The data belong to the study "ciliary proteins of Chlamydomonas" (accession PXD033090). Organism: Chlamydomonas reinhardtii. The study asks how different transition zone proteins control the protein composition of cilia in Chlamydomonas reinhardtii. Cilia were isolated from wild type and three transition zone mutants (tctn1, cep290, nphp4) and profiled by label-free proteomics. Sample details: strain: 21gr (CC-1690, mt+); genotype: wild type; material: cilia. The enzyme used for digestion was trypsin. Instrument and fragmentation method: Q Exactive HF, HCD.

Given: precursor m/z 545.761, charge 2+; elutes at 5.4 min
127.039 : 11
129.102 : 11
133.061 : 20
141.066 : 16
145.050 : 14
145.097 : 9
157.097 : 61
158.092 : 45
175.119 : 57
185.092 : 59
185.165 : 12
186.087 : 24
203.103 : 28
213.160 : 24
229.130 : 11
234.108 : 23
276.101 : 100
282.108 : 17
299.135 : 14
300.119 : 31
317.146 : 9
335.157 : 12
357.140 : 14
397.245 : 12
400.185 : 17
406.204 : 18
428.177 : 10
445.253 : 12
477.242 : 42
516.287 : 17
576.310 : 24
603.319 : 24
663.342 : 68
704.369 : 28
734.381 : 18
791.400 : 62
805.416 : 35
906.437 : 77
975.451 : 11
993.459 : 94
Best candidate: PSDGASVAGSSR
Reliability: very high
Could also be: none in contention
Intensity explained: 54%; Source protein: EF-hand domain-containing protein (CHLRE_14g618750v5, A0A2K3CXT1); Observed mass: 1089.507 Da
Peak labels: 157.097 is a_2, 158.092 is y_1-17, 175.119 is y_1, 185.092 is b_2, 282.108 is b_3-18, 300.119 is b_3, 357.140 is b_4, 400.185 is a_5, 406.204 is y_4, 428.177 is b_5, 477.242 is y_5, 576.310 is y_6, 663.342 is y_7, 734.381 is y_8, 791.400 is y_9, 975.451 is y_11-18, 993.459 is y_11